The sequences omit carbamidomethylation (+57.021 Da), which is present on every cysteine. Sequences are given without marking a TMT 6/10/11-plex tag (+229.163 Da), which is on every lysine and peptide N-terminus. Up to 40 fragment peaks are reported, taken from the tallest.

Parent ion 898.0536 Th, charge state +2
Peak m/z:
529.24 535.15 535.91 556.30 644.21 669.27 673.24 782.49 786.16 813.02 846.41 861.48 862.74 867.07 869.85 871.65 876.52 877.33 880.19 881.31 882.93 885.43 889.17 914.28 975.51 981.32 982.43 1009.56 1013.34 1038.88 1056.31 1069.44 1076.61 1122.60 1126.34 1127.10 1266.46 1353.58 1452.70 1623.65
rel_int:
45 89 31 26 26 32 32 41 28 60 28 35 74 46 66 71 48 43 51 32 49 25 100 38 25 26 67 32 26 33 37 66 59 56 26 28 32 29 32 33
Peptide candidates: {"LVNILVQLPLSSNR": 0.99}
Elemental formula: C78[13C]4H144N21[15N]O22
Precursor error: -0.2 ppm
Share of listed intensity explained: 29%
Bond coverage: 8 of 13
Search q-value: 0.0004
Protein: Dual E2 ubiquitin-conjugating enzyme/E3 ubiquitin-protein ligase BIRC6 (Birc6, O88738)
Position in protein: 2948-2961
Protein's organism: Mus musculus
Peak assignments: b3 (556.30), b4 (669.27), y6 (673.24), b5 (782.49), y7 (786.16), prec-H2O(2+) (889.17), y8 (914.28), b7 (1009.56), y9 (1013.34), b8 (1122.60), y10 (1126.34), y12 (1353.58), y13 (1452.70)

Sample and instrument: Sample origin: Mus musculus. The proteins were cleaved with trypsin. Tandem mass spectra were obtained by CID. Fragment m/z values are accurate only to about 0.5.